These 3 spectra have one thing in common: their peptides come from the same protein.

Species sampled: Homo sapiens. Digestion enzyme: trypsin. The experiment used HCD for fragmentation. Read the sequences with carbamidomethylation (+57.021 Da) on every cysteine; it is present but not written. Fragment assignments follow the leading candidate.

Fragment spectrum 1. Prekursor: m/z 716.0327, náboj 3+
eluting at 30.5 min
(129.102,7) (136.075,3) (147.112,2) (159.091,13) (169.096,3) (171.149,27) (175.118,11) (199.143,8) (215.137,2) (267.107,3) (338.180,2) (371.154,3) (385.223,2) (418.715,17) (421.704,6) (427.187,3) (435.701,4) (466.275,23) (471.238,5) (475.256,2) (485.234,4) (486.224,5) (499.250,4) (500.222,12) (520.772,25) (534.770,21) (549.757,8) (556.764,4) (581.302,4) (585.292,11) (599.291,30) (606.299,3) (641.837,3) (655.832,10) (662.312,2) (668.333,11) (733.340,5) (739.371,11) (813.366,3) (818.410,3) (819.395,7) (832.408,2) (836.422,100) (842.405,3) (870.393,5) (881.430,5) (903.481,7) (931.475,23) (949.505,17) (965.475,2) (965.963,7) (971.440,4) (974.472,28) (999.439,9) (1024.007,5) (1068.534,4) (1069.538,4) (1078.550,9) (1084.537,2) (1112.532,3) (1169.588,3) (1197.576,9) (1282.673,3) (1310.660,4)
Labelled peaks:
136.075: imm Y
159.091: imm W
169.096: internal PA
171.149: a2
175.118: y1
199.143: b2
267.107: internal EH
338.180: y2
371.154: internal PASD
385.223: b3
418.715: y7++
466.275: y3
475.256: y8++
499.250: internal PASDK
534.770: b8++
581.302: y4
599.291: b9++
655.832: b10++
662.312: internal PASDKY
668.333: y5
739.371: y6
818.410: y7-H2O
819.395: y7-NH3
836.422: y7
881.430: y14++
903.481: a7
931.475: b7
949.505: y8
965.475: y15-H2O++
965.963: y15-NH3++
974.472: y15++
1024.007: y16++
1068.534: b8
1069.538: b8 13C
1078.550: y9
1197.576: b9
1310.660: b10
Sequence: VVWFRNEHELPASDKYR
Confidence: 99%

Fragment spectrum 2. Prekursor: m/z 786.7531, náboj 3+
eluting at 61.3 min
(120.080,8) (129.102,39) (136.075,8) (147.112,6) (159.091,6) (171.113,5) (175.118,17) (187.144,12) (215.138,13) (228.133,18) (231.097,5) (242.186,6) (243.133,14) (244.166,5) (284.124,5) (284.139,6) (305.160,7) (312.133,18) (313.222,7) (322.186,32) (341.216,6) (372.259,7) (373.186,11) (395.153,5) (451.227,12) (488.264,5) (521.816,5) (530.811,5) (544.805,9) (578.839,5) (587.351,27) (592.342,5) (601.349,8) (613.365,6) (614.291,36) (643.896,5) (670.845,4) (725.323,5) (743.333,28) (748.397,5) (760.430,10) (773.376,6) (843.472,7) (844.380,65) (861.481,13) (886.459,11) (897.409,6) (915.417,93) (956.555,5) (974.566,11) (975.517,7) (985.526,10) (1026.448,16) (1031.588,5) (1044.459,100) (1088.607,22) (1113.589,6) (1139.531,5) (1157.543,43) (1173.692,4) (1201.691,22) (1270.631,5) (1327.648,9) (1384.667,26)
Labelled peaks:
120.080: imm F
136.075: imm Y
171.113: internal IG
175.118: y1
187.144: internal TI-CO
215.138: internal TI
228.133: internal IGG
231.097: internal TE
242.186: b2
243.133: internal LE
305.160: y2-NH3
322.186: y2
341.216: internal IGGL
451.227: y3
544.805: b10++
592.342: b11-H2O++
601.349: b11++
613.365: b5
614.291: y4
725.323: y5-H2O
743.333: y5
760.430: b6
843.472: b7-H2O
844.380: y6
861.481: b7
897.409: y7-H2O
915.417: y7
956.555: b8-H2O
974.566: b8
1026.448: y8-H2O
1031.588: b9
1044.459: y8
1088.607: b10
1139.531: y9-H2O
1157.543: y9
1173.692: a11
1201.691: b11
1270.631: y10
1327.648: y11
1384.667: y12
Sequence: IKDKQFTIGGLLEATEYEFR
Confidence: 98%

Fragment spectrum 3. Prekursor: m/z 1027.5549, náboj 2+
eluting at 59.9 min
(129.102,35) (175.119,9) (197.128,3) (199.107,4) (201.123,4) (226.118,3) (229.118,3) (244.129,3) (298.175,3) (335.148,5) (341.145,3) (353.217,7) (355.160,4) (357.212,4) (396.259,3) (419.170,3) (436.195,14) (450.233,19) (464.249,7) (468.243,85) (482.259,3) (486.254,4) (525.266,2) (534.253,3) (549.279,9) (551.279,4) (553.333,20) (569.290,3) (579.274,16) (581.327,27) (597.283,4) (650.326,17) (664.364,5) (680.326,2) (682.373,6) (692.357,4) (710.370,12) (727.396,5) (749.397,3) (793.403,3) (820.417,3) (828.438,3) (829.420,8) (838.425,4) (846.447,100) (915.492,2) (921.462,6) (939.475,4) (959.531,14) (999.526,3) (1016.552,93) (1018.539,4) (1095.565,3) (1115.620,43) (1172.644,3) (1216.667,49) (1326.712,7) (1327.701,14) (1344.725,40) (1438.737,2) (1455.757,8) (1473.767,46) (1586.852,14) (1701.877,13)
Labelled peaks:
175.119: y1
197.128: a2
201.123: internal TV
229.118: internal DI
244.129: internal KD
298.175: internal PVT
335.148: y2
353.217: b3
357.212: internal LKD
419.170: y3-NH3
436.195: y3
450.233: b4-H2O
468.243: b4
486.254: internal KDIE
549.279: y4
553.333: a5
581.327: b5
650.326: y5
682.373: a6
692.357: b6-H2O
710.370: b6
749.397: y6
820.417: b7-H2O
828.438: y7-H2O
829.420: y7-NH3
838.425: b7
846.447: y7
915.492: y16++
921.462: b8-H2O
939.475: b8
959.531: y8
999.526: y9-NH3
1016.552: y9
1018.539: p-H2O++
1095.565: b10
1115.620: y10
1216.667: y11
1326.712: y12-H2O
1327.701: y12-NH3
1344.725: y12
1455.757: y13-H2O
1473.767: y13
1586.852: y14
1701.877: y15
Sequence: [-17.0265]-QLKDIEQTVGLPVTLTCR
Confidence: 99%

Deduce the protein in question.
Titin (TTN, Q8WZ42).